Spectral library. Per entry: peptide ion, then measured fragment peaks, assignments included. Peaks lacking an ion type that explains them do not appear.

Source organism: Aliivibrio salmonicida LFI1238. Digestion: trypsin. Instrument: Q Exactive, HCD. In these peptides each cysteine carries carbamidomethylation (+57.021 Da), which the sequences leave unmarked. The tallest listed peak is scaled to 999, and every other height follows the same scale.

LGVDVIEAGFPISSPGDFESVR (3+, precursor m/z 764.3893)
(158.092, 34) y1-NH3
(171.113, 66) b2
(175.119, 158) y1
(183.113, 42) internal IS-H2O
(183.149, 592) internal PI-CO
(185.165, 44) internal VI-CO
(187.107, 59) internal SV
(201.123, 350) internal IS
(211.144, 243) internal PI
(213.160, 62) internal VI
(215.103, 51) internal VD
(215.139, 43) internal IE-CO
(243.134, 51) internal IE
(270.108, 126) internal PGD
(270.181, 79) b3
(272.124, 77) internal GVD
(280.165, 256) internal PIS-H2O
(298.176, 140) internal PIS
(314.170, 46) internal VDV
(328.186, 48) internal DVI
(357.213, 45) a4
(361.219, 174) y3
(367.197, 84) b4-H2O
(371.192, 114) internal GVDV
(385.208, 257) b4
(453.719, 510) y8++
(456.281, 68) a5
(484.277, 143) b5
(490.263, 121) y4
(497.235, 50) y9++
(546.219, 39) internal PGDFE
(597.359, 46) b6
(637.330, 472) y5
(645.820, 64) y12++
(726.404, 42) b7
(752.356, 110) y6
(809.378, 325) y7
(836.453, 61) b9-H2O
(854.462, 174) b9
(889.412, 36) y8-NH3
(906.431, 999) y8
(973.536, 56) a10
(983.511, 83) b10-H2O
(993.463, 259) y9
(1001.530, 210) b10
(1062.481, 46) y10-H2O
(1080.495, 787) y10
(1193.579, 99) y11
(1290.631, 195) y12
Confidence in the match: very high

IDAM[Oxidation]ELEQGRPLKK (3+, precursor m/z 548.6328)
(129.102, 999) y1-H2O
(130.086, 340) y1-NH3
(147.113, 460) y1
(201.123, 468) a2
(229.118, 617) b2
(275.208, 104) y2
(282.145, 47) b3-H2O
(300.155, 139) b3
(334.107, 92) internal DAM[Oxidation]
(339.239, 73) internal PLK
(348.122, 111) internal AM[Oxidation]E
(390.169, 59) internal M[Oxidation]EL
(413.767, 45) y7++
(463.149, 112) internal DAM[Oxidation]E
(478.288, 66) y8++
(485.345, 130) y4
(534.830, 179) y9++
(576.234, 52) b5
(590.345, 109) y10-H2O++
(599.352, 283) y10++
(640.869, 174) y11-CH4SO++
(672.868, 179) y11++
(676.388, 351) y12-CH4SO++
(698.471, 146) y6
(708.387, 300) y12++
(733.901, 486) y13-CH4SO++
(756.898, 66) y13-H2O++
(757.393, 90) y13-NH3++
(765.901, 454) y13++
(826.524, 213) y7
(937.555, 53) y8-H2O
(955.568, 290) y8
(1068.652, 137) y9
(1197.695, 97) y10
Confidence in the match: very high

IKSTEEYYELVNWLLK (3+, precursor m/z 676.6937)
(147.113, 437) y1
(159.092, 331) imm W
(171.076, 72) internal ST-H2O
(185.165, 185) internal LV-CO
(189.087, 58) internal ST
(213.159, 93) internal LV
(214.118, 211) internal VN
(215.139, 123) internal EL-CO
(231.098, 93) internal TE
(241.081, 70) internal EE-H2O
(242.186, 257) b2
(243.134, 91) internal EL
(259.092, 141) internal EE
(260.197, 513) y2
(265.118, 266) internal EY-CO
(272.175, 108) internal WL-CO
(273.134, 207) internal NW-CO
(293.113, 483) internal EY
(299.139, 251) internal YY-CO
(300.119, 123) internal STE-H2O
(300.170, 145) internal WL
(301.129, 450) internal NW
(318.129, 60) internal STE
(327.134, 113) internal YY
(327.202, 177) internal LVN
(360.140, 78) internal TEE
(373.280, 331) y3
(400.197, 372) internal VNW
(404.145, 56) internal EEY-H2O
(406.196, 89) internal YEL
(414.213, 480) internal NWL
(422.155, 88) internal EEY
(447.172, 197) internal STEE
(456.177, 84) internal EYY
(513.281, 236) internal LVNW
(527.298, 126) internal NWLL
(559.310, 75) b5
(559.360, 343) y4
(656.380, 99) y5-NH3
(670.341, 70) b6-H2O
(673.402, 946) y5
(688.350, 340) b6
(772.470, 999) y6
(823.416, 79) a7
(833.401, 124) b7-H2O
(851.413, 565) b7
(885.554, 773) y7
(996.588, 115) y8-H2O
(1014.477, 196) b8
(1014.598, 465) y8
(1125.506, 81) b9-H2O
(1143.520, 331) b9
(1177.661, 95) y9
(1256.603, 104) b10
Confidence in the match: very high

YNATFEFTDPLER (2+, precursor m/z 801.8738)
(120.081, 250) imm F
(136.076, 675) imm Y
(155.082, 21) internal AT-H2O
(158.092, 51) y1-NH3
(173.092, 42) internal AT
(175.119, 244) y1
(183.149, 52) internal PL-CO
(186.087, 62) internal NA
(211.144, 41) internal PL
(215.139, 40) internal LE-CO
(217.082, 21) internal TD
(221.128, 56) internal TF-CO
(231.113, 31) internal TF-H2O
(243.134, 26) internal LE
(249.123, 69) internal TF
(250.118, 59) a2
(261.087, 131) b2-NH3
(277.118, 75) internal FE
(278.113, 562) b2
(287.135, 44) y2-NH3
(304.162, 29) y2
(331.140, 22) b3-H2O
(332.124, 38) b3-NH3
(340.186, 23) internal PLE
(349.150, 159) b3
(360.155, 18) internal TFE-H2O
(378.165, 19) internal TFE
(432.188, 65) b4-H2O
(433.169, 31) b4-NH3
(450.199, 23) b4
(497.271, 62) y4-NH3
(514.298, 999) y4
(629.326, 59) y5
(730.373, 114) y6
(877.440, 208) y7
(988.474, 37) y8-H2O
(1006.484, 173) y8
(1153.553, 176) y9
(1254.601, 86) y10
(1325.638, 59) y11
Confidence in the match: very high